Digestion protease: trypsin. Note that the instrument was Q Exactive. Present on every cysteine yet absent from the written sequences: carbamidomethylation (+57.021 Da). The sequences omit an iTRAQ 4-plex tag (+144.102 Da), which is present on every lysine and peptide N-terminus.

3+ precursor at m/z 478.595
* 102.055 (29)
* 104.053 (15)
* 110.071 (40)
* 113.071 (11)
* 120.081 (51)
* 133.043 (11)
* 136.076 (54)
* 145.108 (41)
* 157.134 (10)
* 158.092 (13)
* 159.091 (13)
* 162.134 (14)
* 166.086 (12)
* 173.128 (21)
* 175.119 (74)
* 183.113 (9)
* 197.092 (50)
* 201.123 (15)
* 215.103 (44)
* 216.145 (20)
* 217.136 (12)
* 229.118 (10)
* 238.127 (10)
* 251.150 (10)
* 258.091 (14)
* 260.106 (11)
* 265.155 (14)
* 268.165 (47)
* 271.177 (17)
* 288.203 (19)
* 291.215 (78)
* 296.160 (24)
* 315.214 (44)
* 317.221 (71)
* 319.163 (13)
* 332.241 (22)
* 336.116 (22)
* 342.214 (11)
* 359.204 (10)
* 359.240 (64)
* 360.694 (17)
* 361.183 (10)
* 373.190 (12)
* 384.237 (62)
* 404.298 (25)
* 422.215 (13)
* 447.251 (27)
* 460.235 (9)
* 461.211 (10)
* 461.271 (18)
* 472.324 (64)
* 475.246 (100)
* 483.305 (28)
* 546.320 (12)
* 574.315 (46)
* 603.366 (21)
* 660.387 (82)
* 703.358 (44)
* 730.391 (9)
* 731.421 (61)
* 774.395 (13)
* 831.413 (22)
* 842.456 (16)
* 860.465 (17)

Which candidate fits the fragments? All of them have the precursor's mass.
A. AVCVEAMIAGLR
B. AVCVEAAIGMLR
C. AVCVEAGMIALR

Best fit: C
Compare the matched b and y ions: 11 for A, 11 for B and 15 for C.

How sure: 99%
Fragment matches: 175.119 = y1, 288.203 = y2, 359.240 = y3, 472.324 = y4, 603.366 = y5, 660.387 = y6, 731.421 = y7, 860.465 = y8, 216.145 = b1, 315.214 = b2, 475.246 = b3, 574.315 = b4, 703.358 = b5, 774.395 = b6, 831.413 = b7, 158.092 = y1-NH3, 271.177 = y2-NH3, 342.214 = y3-NH3, 842.456 = y8-H2O, 447.251 = a3, 546.320 = a4, 201.123 = int. VE-CO, 229.118 = int. VE, 260.106 = int. VC, 373.190 = int. AGMI, 102.055 = E immonium, 104.053 = M immonium, 133.043 = C(cam) immonium, 145.108 = whole tag